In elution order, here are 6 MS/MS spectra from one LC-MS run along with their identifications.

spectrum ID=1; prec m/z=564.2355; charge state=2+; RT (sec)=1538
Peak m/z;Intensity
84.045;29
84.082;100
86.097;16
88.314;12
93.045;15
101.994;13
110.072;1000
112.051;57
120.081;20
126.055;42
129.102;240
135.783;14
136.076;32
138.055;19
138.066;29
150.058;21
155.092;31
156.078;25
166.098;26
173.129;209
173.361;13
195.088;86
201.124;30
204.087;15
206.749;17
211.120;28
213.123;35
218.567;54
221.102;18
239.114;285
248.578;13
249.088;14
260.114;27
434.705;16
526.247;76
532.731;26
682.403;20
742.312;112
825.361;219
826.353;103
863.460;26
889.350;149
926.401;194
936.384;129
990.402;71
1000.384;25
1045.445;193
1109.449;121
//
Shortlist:
- HTM[+15.9949]SEYGRM, firm, 99%
Intensity explained: 50%
Bond coverage: 5 of 8
Source protein: Syntaxin-18 (STX18, Q9P2W9)
Fragment assignments:
- y1, 150.058
- y4, 526.247
- y6, 742.312
- y7, 889.350
- y8, 990.402
- b2, 239.114
- y8-CH4SO, 926.401
- b2-H2O, 221.102
- a2, 211.120
- internal-TM[+15.9949], 249.088
- imm(E-H2O), 84.045
- imm(H), 110.072
- imm(Y), 136.076

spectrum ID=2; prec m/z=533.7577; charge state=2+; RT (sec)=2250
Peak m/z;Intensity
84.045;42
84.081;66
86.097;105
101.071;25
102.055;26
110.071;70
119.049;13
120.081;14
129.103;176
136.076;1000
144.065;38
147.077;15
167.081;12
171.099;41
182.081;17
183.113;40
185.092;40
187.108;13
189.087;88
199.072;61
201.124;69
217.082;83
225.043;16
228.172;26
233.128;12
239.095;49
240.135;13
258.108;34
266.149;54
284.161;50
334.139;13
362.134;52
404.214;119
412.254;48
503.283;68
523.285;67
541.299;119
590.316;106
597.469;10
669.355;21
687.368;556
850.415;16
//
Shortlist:
- DTYPSVKEQ, firm, 99%
Intensity explained: 78%
Bond coverage: 6 of 8
Source protein: Coatomer subunit zeta-1 (COPZ1, P61923)
Fragment assignments:
- y1, 147.077
- y3, 404.214
- y4, 503.283
- y5, 590.316
- y6, 687.368
- b2, 217.082
- y2-H2O, 258.108
- y6-H2O, 669.355
- b2-H2O, 199.072
- b3-H2O, 362.134
- a2, 189.087
- internal-PS-H2O, 167.081
- internal-PS, 185.092
- internal-SV, 187.108
- internal-VK, 228.172
- internal-PSV-H2O, 266.149
- internal-PSV, 284.161
- internal-PSVK, 412.254
- internal-PSVKE, 541.299
- imm(E-H2O), 84.045
- imm(K-NH3), 84.081
- imm(Q), 101.071
- imm(E), 102.055
- imm(Y), 136.076

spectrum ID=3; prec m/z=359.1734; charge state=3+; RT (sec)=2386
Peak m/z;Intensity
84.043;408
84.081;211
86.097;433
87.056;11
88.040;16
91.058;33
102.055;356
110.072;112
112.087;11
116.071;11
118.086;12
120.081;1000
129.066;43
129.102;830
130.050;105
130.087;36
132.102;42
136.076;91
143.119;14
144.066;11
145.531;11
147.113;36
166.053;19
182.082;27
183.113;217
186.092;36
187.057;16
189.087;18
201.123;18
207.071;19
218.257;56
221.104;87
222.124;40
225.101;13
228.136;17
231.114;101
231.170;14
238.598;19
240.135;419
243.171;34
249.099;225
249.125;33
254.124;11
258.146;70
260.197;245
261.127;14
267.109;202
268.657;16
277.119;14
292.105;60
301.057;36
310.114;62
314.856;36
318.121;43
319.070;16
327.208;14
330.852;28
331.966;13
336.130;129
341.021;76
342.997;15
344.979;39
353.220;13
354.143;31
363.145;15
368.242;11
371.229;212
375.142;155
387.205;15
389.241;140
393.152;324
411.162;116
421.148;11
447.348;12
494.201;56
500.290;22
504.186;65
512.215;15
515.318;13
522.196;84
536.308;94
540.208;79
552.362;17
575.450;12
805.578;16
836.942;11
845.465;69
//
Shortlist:
- EHSGEFEKI, firm, 99%
Intensity explained: 58%
Bond coverage: 7 of 8
Source protein: Deoxyribonuclease TATDN3 (TATDN3, Q17R31)
Fragment assignments:
- y1, 132.102
- y2, 260.197
- y3, 389.241
- y4, 536.308
- y4(2+), 268.657
- b2, 267.109
- b3, 354.143
- b4, 411.162
- b5, 540.208
- y2-NH3, 243.171
- y3-H2O, 371.229
- b2-H2O, 249.099
- b3-H2O, 336.130
- b4-H2O, 393.152
- b5-H2O, 522.196
- a1, 102.055
- a5, 512.215
- internal-HS, 225.101
- internal-EK-H2O, 240.135
- internal-EF-CO, 249.125
- internal-EK, 258.146
- internal-EF, 277.119
- imm(K-NH3), 84.081
- imm(L/I), 86.097
- imm(H), 110.072
- imm(F), 120.081

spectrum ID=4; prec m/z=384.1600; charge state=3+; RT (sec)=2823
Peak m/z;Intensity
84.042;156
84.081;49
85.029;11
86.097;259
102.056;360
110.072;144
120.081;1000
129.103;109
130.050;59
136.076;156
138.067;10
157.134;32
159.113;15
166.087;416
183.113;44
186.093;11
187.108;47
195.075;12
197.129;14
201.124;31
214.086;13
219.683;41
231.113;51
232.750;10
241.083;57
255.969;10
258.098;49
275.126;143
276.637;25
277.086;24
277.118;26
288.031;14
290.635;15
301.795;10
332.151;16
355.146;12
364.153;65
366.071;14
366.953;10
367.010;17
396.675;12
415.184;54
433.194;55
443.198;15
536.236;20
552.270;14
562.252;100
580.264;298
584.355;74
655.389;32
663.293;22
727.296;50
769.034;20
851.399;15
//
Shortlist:
- HHGTFM[+15.9949]EEF, firm, 99%
Intensity explained: 65%
Bond coverage: 6 of 8
Source protein: Ubiquitin conjugation factor E4 B (UBE4B, O95155)
Fragment assignments:
- y1, 166.087
- b2, 275.126
- b2(2+), 138.067
- b3, 332.151
- b4, 433.194
- b5, 580.264
- b5(2+), 290.635
- b6, 727.296
- b6(2+), 364.153
- y2-H2O, 277.118
- b4-H2O, 415.184
- b5-H2O, 562.252
- b6-H2O(2+), 355.146
- a5, 552.270
- internal-M[+15.9949]E, 277.086
- imm(E), 102.056
- imm(H), 110.072
- imm(F), 120.081

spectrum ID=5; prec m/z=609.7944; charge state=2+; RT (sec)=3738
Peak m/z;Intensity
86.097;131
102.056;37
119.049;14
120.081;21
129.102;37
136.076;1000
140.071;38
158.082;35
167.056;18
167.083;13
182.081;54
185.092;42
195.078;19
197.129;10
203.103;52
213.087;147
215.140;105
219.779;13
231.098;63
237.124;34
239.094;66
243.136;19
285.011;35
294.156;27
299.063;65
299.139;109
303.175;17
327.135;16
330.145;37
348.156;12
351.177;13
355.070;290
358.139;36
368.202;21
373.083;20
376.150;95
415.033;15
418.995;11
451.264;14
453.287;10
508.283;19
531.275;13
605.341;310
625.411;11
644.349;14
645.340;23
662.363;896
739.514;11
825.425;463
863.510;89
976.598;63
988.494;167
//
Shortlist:
- ETYYGPGRLY, firm, 99%
Intensity explained: 74%
Bond coverage: 7 of 9
Source protein: Conserved oligomeric Golgi complex subunit 4 (COG4, Q9H9E3)
Fragment assignments:
- y1, 182.081
- y3, 451.264
- y4, 508.283
- y5, 605.341
- y5(2+), 303.175
- y6, 662.363
- y7, 825.425
- y8, 988.494
- b2, 231.098
- y6-NH3, 645.340
- b2-H2O, 213.087
- b3-H2O, 376.150
- a1, 102.056
- a2, 203.103
- internal-YY-CO, 299.139
- internal-YY, 327.135
- internal-GPGR, 368.202
- imm(L/I), 86.097
- imm(Y), 136.076

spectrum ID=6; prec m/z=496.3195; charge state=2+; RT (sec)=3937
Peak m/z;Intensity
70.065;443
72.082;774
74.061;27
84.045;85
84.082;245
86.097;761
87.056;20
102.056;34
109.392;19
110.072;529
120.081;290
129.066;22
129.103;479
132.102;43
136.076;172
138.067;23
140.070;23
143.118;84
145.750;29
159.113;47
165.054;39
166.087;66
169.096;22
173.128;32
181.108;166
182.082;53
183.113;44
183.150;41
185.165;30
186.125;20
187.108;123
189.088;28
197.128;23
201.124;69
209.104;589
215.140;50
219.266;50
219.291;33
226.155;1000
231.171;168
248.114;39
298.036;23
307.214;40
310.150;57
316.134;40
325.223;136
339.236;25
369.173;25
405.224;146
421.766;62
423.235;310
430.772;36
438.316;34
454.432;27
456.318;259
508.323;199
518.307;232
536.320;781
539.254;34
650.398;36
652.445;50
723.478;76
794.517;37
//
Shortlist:
- HATIIPKVL, firm, 99%
Intensity explained: 74%
Bond coverage: 6 of 8
Source protein: Serine/threonine-protein phosphatase 2A 65 kDa regulatory subunit A alpha isoform (PPP2R1A, P30153)
Fragment assignments:
- y1, 132.102
- y2, 231.171
- y4, 456.318
- b2, 209.104
- b3, 310.150
- b4, 423.235
- b5, 536.320
- b8(2+), 430.772
- b4-H2O, 405.224
- b5-H2O, 518.307
- b8-H2O(2+), 421.766
- a2, 181.108
- a5, 508.323
- internal-TI-H2O, 197.128
- internal-TI, 215.140
- internal-PK, 226.155
- internal-PKV, 325.223
- imm(P), 70.065
- imm(V), 72.082
- imm(T), 74.061
- imm(K-NH3), 84.082
- imm(L/I), 86.097
- imm(H), 110.072

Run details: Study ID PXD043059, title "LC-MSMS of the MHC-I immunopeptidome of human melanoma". Source species: Homo sapiens. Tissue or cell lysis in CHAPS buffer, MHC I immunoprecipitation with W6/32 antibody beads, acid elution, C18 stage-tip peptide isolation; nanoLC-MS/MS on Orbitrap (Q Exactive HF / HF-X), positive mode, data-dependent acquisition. The sample: extract: MHC class I immunoprecipitated peptides. Digestion protocol: none (no protease).